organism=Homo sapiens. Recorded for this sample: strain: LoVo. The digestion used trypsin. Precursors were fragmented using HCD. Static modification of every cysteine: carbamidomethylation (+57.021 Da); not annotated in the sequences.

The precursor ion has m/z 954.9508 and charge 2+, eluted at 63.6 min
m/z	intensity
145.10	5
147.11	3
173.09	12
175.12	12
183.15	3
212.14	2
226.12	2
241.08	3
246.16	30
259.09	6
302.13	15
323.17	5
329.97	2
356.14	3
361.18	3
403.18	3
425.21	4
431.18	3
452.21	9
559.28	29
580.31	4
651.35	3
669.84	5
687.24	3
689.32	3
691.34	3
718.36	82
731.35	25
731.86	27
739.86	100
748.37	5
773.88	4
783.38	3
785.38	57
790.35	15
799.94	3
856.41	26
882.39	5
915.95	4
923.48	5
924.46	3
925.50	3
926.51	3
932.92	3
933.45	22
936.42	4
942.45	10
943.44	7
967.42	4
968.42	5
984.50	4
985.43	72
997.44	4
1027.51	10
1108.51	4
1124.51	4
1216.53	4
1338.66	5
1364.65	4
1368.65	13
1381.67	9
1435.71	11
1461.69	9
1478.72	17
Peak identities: {"739.86": "y13++", "785.38": "y7", "246.16": "y2", "559.28": "y5", "731.86": "y13-NH3++ isotope", "856.41": "y8", "731.35": "y13-NH3++", "1478.72": "y13", "302.13": "b3", "173.09": "b2", "175.12": "y1", "1027.51": "y9", "1461.69": "y13-NH3", "1381.67": "y12", "452.21": "internal EPPQ", "259.09": "internal EE", "145.10": "a2", "323.17": "internal PPQ", "882.39": "b8", "1364.65": "y12-NH3", "1124.51": "b10", "356.14": "internal EEP", "241.08": "internal EE-H2O", "691.34": "y12++", "431.18": "b4", "361.18": "y3", "403.18": "a4", "226.12": "internal PQ"}
Best match: TAEEPPQEK[Carbamyl]APEPTDAR
ID confidence: 0.99
Mods: carbamylation on K9 | Formula: C79H125N23O32 | Error: +0.5 ppm | Share of listed intensity explained: 56% | Protein: 17S U2 SnRNP complex component HTATSF1 (HTATSF1, O43719) | Measured neutral mass: 1907.887 Da